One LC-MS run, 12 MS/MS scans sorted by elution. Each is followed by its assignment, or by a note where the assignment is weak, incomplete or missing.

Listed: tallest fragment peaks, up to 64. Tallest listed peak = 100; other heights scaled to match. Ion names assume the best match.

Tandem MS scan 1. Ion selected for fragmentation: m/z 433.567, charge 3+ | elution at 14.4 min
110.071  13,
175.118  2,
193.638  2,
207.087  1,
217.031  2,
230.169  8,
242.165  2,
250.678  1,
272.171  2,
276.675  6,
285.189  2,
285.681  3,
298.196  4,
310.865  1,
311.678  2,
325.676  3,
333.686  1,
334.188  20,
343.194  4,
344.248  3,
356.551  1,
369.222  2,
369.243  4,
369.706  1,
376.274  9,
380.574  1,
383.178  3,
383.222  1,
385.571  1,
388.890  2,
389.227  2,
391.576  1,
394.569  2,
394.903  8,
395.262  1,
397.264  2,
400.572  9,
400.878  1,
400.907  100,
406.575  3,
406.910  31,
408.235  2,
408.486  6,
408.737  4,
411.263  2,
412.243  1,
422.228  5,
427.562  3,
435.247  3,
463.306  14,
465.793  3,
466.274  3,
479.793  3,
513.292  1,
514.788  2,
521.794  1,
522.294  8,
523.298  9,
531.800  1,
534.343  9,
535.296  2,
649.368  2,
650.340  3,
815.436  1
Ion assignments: 376.27: y1 +K[TMT6plex]; 463.31: y2 +S; 534.34: y3 +A; 649.37: y4 +D; 193.64: b1++ +[TMT6plex]-R; 242.17: b2++ +P; 383.18: b4++ +S[Phospho]D; 815.44: y6-H3PO4; 276.68: b3-H3PO4++; 334.19: b4-H3PO4++; 369.71: b5-H3PO4++; 400.91: precursor-H3PO4+++; 427.56: precursor-H2O+++; 230.17: tag ion
Peptide call: [TMT6plex]-RPS[Phospho]DASK[TMT6plex] (prob. 99%)
Backbone bonds with an ion: 6 of 6; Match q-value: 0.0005; Protein match: Coatomer subunit delta (arcn1a, Q7ZW27)

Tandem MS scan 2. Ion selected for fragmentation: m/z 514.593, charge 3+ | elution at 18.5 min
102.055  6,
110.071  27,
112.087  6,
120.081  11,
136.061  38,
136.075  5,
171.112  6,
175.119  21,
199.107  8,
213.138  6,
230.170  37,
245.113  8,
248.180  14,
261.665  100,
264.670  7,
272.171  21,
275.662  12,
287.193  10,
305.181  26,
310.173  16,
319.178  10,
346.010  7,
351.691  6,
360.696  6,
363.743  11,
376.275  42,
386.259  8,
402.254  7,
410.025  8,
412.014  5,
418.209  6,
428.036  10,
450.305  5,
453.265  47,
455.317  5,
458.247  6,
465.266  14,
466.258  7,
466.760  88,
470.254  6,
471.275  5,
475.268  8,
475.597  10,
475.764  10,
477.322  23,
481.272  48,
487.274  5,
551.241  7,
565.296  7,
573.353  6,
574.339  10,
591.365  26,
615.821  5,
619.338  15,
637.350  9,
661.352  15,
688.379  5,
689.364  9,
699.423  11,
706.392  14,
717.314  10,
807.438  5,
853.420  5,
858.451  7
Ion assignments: 376.28: y1 +K[TMT6plex]; 477.32: y2 +T; 591.37: y3 +N; 706.39: y4 +D; 807.44: y5 +T; 287.19: b1 +[TMT6plex]-G; 551.24: b3 +PS[Phospho]; 573.35: y3-H2O; 574.34: y3-NH3; 688.38: y4-H2O; 689.36: y4-NH3; 453.27: b3-H3PO4; 637.35: b5-H3PO4; 717.31: b5-H2O; 853.42: b7-H3PO4; 230.17: tag ion
Peptide call: [TMT6plex]-GPS[Phospho]PSTDNTK[TMT6plex] (prob. 98%)
Backbone bonds with an ion: 7 of 9; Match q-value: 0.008; Protein match: Protein kinase C-binding protein 1,-like (prkcbp1l, F1QYK7)

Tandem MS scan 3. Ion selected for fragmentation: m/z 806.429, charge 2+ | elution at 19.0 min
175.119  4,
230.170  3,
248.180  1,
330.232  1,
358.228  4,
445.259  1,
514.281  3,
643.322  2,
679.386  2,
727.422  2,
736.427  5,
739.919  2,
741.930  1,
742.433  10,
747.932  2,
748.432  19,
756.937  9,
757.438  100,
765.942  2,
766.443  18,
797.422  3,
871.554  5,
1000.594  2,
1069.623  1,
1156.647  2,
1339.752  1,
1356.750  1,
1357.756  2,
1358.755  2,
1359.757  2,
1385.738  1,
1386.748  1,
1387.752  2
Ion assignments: 175.12: y1 +R; 871.55: y5; 1000.59: y6 +E; 358.23: b1 +[TMT6plex]-Q; 445.26: b2 +S; 1069.62: y7-H3PO4; 1156.65: y8-H3PO4; 514.28: b3-H3PO4; 643.32: b4-H3PO4; 1339.75: b8-H3PO4; 330.23: a1; 757.44: precursor-H3PO4++; 797.42: precursor-H2O++; 230.17: tag ion
Peptide call: [TMT6plex]-QSS[Phospho]EPK[TMT6plex]LER (prob. 98%)
Backbone bonds with an ion: 5 of 8; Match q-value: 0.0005; Protein match: Transcription elongation factor A protein 3 isoform X1 (tcea3, A0A8M2B4P3)

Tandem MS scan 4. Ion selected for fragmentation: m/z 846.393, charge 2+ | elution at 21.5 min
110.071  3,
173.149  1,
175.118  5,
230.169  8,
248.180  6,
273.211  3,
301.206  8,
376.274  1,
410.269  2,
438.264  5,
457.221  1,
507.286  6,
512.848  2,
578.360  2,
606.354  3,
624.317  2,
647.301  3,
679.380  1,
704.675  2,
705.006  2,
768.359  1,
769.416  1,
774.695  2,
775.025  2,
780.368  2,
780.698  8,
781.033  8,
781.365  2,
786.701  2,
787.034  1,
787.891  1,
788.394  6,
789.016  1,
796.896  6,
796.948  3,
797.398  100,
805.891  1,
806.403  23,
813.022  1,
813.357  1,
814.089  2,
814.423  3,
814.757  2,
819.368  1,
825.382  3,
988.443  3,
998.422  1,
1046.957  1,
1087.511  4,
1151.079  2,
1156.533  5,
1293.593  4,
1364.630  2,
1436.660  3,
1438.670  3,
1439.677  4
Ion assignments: 175.12: y1 +R; 768.36: y8; 825.38: y9 +G; 988.44: y10 +Y; 1087.51: y11 +V; 301.21: b1 +[TMT6plex]-A; 438.26: b2 +H; 1156.53: y12-H3PO4; 1293.59: y13-H3PO4; 647.30: y13-H3PO4++; 507.29: b3-H3PO4; 606.35: b4-H3PO4; 769.42: b5-H3PO4; 273.21: a1; 410.27: a2; 797.40: precursor-H3PO4++; 110.07: imm. H; 230.17: tag ion
Peptide call: [TMT6plex]-AHS[Phospho]VYGGSFGGSTR (prob. 99%)
Backbone bonds with an ion: 7 of 13; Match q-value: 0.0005; Protein match: Keratin 94 (krt94, Q05AL9)

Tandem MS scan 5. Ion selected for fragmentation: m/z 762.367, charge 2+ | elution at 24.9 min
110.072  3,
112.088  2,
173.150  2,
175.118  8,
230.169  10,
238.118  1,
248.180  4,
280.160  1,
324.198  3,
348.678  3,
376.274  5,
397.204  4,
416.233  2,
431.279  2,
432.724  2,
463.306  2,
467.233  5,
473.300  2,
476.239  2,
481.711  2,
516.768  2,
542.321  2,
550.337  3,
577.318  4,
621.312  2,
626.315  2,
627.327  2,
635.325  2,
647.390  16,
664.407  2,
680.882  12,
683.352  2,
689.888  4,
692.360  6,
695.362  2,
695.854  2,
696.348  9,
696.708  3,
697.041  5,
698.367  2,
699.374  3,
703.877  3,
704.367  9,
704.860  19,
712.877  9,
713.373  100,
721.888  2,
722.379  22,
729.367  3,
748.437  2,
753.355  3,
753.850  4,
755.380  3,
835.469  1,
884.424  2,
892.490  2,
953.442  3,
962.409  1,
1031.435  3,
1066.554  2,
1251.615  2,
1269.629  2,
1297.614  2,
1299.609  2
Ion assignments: 175.12: y1 +R; 755.38: y6; 884.42: y7 +E; 473.30: b2 +[TMT6plex]-SR; 953.44: y8-H3PO4; 542.32: b3-H3PO4; 1251.62: b9-H3PO4; 626.32: b9-H3PO4++; 713.37: precursor-H3PO4++; 753.36: precursor-H2O++; 753.85: precursor-NH3++; 112.09: imm. R-NH3; 230.17: tag ion
Peptide call: [TMT6plex]-SRS[Phospho]ESAFFQR (prob. 85%); [TMT6plex]-S[Phospho]RSESAFFQR (prob. 5%)
Backbone bonds with an ion: 4 of 9; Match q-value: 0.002; Protein match: Protein SOGA3a (mtcl3a, F1QC39)

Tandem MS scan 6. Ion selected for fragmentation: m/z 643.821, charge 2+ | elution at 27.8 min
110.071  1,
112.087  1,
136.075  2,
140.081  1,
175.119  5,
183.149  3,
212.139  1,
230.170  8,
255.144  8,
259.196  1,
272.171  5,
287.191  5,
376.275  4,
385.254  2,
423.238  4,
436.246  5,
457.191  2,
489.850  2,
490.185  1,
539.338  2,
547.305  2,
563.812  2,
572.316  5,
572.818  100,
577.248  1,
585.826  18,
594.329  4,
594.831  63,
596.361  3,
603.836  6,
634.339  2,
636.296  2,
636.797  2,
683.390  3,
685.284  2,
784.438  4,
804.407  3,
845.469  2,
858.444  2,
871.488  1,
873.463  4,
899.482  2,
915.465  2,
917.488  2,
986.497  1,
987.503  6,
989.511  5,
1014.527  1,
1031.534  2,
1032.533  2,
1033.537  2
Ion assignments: 175.12: y1 +R; 272.17: y2 +P; 385.25: y3 +L; 287.19: b1 +[TMT6plex]-G; 547.31: b3 +PY; 634.34: b4 +S; 255.14: y2-NH3; 804.41: b6-H3PO4; 917.49: b7-H3PO4; 259.20: a1; 594.83: precursor-H3PO4++; 112.09: imm. R-NH3; 136.08: imm. Y; 230.17: tag ion
Peptide call: [TMT6plex]-GPYSTS[Phospho]LPR (prob. 60%); [TMT6plex]-GPYST[Phospho]SLPR (prob. 35%)
Protein match: Rho GTPase-activating protein 39 isoform X1 (arhgap46b, A0AC58IN57)

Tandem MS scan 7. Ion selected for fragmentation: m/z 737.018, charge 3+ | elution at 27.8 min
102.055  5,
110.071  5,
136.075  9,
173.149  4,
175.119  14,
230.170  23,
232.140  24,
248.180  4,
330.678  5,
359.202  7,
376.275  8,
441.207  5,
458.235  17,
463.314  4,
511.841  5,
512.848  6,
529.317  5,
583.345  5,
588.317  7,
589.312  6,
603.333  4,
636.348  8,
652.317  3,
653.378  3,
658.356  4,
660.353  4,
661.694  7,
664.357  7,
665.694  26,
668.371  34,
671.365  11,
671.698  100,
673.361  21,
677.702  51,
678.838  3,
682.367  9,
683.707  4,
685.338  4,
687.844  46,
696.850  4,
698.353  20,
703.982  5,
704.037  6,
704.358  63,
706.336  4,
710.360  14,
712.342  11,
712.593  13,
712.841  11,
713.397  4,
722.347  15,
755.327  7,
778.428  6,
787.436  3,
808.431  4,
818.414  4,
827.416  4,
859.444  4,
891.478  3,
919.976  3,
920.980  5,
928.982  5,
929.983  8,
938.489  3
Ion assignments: 175.12: y1 +R; 232.14: y2 +G; 458.24: y4 +PE; 668.37: y6 +PL; 696.85: y10++; 652.32: b7++; 687.84: b8++ +A; 441.21: y4-NH3; 808.43: y8-H3PO4; 583.35: y9-H3PO4++; 588.32: b4-H3PO4; 603.33: b7-H3PO4++; 678.84: b8-H2O++; 722.35: b9-H3PO4++; 827.42: b11-H3PO4++; 704.36: precursor-H3PO4+++; 102.06: imm. E; 230.17: tag ion
Peptide call: [TMT6plex]-T[Phospho]TSSMEK[TMT6plex]AS[Phospho]PLPEGR (prob. 30%); [TMT6plex]-TTSS[Phospho]MEK[TMT6plex]AS[Phospho]PLPEGR (prob. 30%); [TMT6plex]-TTS[Phospho]SMEK[TMT6plex]AS[Phospho]PLPEGR (prob. 20%); [TMT6plex]-TT[Phospho]SSMEK[TMT6plex]AS[Phospho]PLPEGR (prob. 20%)
Protein match: C2 domain-containing protein 5 (c2cd5, A0A8M9PQ20)

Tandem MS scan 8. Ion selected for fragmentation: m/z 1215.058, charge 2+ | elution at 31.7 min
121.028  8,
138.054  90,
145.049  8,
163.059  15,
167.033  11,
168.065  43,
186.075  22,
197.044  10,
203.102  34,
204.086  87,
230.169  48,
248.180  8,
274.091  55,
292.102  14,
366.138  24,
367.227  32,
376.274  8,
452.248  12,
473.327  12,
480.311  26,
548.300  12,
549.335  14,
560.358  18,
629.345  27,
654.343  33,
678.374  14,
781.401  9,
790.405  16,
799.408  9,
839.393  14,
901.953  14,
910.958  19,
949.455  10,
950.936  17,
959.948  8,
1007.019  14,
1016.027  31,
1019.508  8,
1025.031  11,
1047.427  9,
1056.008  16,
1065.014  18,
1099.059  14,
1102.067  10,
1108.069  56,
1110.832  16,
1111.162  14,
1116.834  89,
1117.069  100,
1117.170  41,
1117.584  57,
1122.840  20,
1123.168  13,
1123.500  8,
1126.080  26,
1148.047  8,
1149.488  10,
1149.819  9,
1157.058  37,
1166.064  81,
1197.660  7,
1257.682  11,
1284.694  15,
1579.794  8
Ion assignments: 203.10: y2 +PS; 654.34: y7; 1197.66: y10 +GK[TMT6plex]E; 1284.69: y11 +S; 367.23: b1 +[TMT6plex]-H; 480.31: b2 +L; 549.34: b3-H3PO4; 678.37: b4-H3PO4; 1047.43: b7-H3PO4; 839.39: b11-H3PO4++; 959.95: b14-H3PO4++; 1065.01: b16-H3PO4++; 1166.06: precursor-H3PO4++; 230.17: tag ion
Peptide call: [TMT6plex]-HLS[Phospho]ESS[Phospho]DSGK[TMT6plex]EPGSPLPS (prob. 45%); [TMT6plex]-HLS[Phospho]ES[Phospho]SDSGK[TMT6plex]EPGSPLPS (prob. 35%); [TMT6plex]-HLSES[Phospho]S[Phospho]DSGK[TMT6plex]EPGSPLPS (prob. 15%)
Protein match: Pancreatic progenitor cell differentiation and proliferation factor A (ppdpfa, Q6PFP3)

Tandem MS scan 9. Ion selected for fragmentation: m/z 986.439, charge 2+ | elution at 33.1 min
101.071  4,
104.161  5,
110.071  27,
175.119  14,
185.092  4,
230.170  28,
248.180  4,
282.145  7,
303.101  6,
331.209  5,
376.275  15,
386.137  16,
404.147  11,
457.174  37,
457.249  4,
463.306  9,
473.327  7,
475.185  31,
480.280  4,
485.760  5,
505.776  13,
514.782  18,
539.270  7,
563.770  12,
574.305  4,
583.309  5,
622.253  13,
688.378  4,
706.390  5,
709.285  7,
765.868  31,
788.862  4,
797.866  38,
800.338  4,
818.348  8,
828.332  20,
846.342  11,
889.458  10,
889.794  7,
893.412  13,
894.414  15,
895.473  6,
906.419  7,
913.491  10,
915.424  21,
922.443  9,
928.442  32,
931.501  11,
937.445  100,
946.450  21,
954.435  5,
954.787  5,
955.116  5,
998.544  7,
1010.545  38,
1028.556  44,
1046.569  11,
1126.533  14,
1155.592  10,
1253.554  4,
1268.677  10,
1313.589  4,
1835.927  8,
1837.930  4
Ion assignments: 376.28: y1 +K[TMT6plex]; 463.31: y2 +S; 1126.53: y8; 563.77: y8++; 303.10: b2 +[Acetyl]-ME; 404.15: b3 +T; 475.19: b4 +A; 622.25: b5 +F; 709.29: b6 +S; 846.34: b7 +H; 706.39: y5-H3PO4; 931.50: y7-H3PO4; 1028.56: y8-H3PO4; 514.78: y8-H3PO4++; 583.31: y9-H3PO4++; 386.14: b3-H2O; 457.17: b4-H2O; 828.33: b7-H2O; 818.35: a7; 937.45: precursor-H3PO4++; 101.07: imm. Q; 110.07: imm. H; 230.17: tag ion
Peptide call: [Acetyl]-METAFSHPPQSSS[Phospho]SK[TMT6plex] (prob. 35%); [Acetyl]-METAFSHPPQSS[Phospho]SSK[TMT6plex] (prob. 30%); [Acetyl]-METAFSHPPQS[Phospho]SSSK[TMT6plex] (prob. 30%)
Protein match: Kynurenine 3-monooxygenase (kmo, Q1RLY6)

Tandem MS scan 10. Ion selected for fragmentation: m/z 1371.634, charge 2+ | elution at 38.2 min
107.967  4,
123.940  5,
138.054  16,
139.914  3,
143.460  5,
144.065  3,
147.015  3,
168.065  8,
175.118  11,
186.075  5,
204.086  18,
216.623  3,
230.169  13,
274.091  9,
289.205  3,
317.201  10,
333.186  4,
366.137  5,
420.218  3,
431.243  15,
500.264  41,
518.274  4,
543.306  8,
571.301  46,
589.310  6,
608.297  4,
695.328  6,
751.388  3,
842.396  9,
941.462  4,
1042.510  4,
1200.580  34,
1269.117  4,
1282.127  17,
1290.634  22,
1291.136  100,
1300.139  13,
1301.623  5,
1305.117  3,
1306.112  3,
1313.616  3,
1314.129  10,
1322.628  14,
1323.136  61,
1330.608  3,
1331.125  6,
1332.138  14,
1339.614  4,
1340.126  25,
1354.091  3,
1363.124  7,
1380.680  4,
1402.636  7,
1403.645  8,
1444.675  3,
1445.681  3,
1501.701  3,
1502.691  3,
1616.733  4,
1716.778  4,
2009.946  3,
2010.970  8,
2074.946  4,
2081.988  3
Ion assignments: 175.12: y1 +R; 333.19: y3 +SA; 420.22: y4 +S; 608.30: y6 +ST; 695.33: y7 +S; 842.40: y8 +F; 941.46: y9 +V; 1042.51: y10 +T; 1200.58: y12 +GT; 1402.64: y14 +SD; 1501.70: y15 +V; 317.20: b1 +[TMT6plex]-S; 431.24: b2 +N; 500.26: b3-H3PO4; 571.30: b4-H3PO4; 1444.68: b12-H3PO4; 289.21: a1; 1322.63: precursor-H3PO4++; 1339.61: precursor-CH4SO++; 230.17: tag ion; 1403.65: y14 iso1; 1445.68: b12-H3PO4 iso1
Peptide call: [TMT6plex]-SNS[Phospho]APM[Oxidation]ITNVSDGTTVFSSTSSAR (prob. 55%); [TMT6plex]-SNSAPM[Oxidation]IT[Phospho]NVSDGTTVFSSTSSAR (prob. 40%)
Protein match: P2R1A-PPP2R2A-interacting phosphatase regulator 1 (LOC101883815, A0A8M3AWQ6)

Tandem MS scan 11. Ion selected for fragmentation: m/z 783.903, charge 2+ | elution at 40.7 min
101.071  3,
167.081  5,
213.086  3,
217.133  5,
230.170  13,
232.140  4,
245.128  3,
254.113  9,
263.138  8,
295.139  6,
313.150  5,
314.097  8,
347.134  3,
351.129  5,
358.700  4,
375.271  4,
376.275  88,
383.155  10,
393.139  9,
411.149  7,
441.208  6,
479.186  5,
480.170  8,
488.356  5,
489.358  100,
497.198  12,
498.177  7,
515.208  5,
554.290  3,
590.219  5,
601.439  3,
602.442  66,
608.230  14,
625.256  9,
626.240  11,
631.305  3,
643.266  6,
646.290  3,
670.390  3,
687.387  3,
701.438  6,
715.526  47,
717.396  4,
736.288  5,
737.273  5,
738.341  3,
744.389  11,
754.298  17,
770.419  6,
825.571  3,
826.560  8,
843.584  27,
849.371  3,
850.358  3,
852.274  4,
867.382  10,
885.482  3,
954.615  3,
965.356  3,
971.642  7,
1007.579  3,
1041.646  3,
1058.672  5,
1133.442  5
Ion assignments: 376.28: y1 +K[TMT6plex]; 489.36: y2 +I; 602.44: y3 +I; 715.53: y4 +L; 843.58: y5 +Q; 971.64: y6 +Q; 1058.67: y7 +S; 852.27: b7; 965.36: b8 +L; 826.56: y5-NH3; 954.62: y6-NH3; 1041.65: y7-NH3; 670.39: y10-H3PO4++; 314.10: b3-H3PO4; 411.15: b4-H3PO4; 498.18: b5-H3PO4; 626.24: b6-H3PO4; 754.30: b7-H3PO4; 867.38: b8-H3PO4; 295.14: internal-PSQ-H2O; 313.15: internal-PSQ; 441.21: internal-PSQQ; 554.29: internal-PSQQL; 101.07: imm. Q; 230.17: tag ion
Peptide call: [Acetyl]-SDS[Phospho]PSQQLIIK[TMT6plex] (prob. 98%)
Backbone bonds with an ion: 7 of 10; Protein match: Transcription factor ETV6 isoform X1 (etv6, A0AC58J558)

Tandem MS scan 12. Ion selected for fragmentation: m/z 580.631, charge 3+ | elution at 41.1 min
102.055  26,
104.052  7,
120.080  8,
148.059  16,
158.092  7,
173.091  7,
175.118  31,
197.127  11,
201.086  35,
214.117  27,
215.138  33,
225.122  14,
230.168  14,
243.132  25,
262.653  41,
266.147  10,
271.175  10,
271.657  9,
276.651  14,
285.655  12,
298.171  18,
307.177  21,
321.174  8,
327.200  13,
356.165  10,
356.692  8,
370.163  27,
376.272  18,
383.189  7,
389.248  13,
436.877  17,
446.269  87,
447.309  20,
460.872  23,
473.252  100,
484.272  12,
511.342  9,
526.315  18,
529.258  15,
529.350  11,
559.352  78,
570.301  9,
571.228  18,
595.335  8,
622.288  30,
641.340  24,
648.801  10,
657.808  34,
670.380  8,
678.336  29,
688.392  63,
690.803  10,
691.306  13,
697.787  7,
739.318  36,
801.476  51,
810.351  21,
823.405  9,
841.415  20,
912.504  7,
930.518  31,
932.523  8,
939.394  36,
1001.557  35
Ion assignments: 175.12: y1 +R; 389.25: y3 +TL; 446.27: y4 +G; 559.35: y5 +L; 688.39: y6 +E; 801.48: y7 +L; 930.52: y8 +E; 1001.56: y9 +A; 571.23: b3 +[TMT6plex]-SSS[Phospho]; 739.32: b5 +PA; 810.35: b6 +A; 939.39: b7 +E; 158.09: y1-NH3; 271.18: y2-NH3; 670.38: y6-H2O; 912.50: y8-H2O; 473.25: b3-H3PO4; 570.30: b4-H3PO4; 641.34: b5-H3PO4; 841.42: b7-H3PO4; 173.09: internal-AE-CO; 197.13: internal-TL-H2O; 201.09: internal-AE; 215.14: internal-TL; 225.12: internal-EL-H2O; 243.13: internal-EL; 102.06: imm. E; 230.17: tag ion
Peptide call: [TMT6plex]-SSS[Phospho]PAAELELGTLR (prob. 55%); [TMT6plex]-SS[Phospho]SPAAELELGTLR (prob. 35%); [TMT6plex]-S[Phospho]SSPAAELELGTLR (prob. 10%)
Protein match: PHD finger protein 12 (phf12b, A0A2R8RZL6)

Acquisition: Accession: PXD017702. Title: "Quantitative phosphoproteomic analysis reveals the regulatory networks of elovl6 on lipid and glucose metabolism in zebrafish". The specimen is from Danio rerio. Sample details: material: liver; extract: IMAC phosphopeptide enrichment; tmt mix: wild type and elovl6 knockout livers. Cleaved with trypsin. Acquisition details: instrument Q Exactive Plus, fragmentation HCD.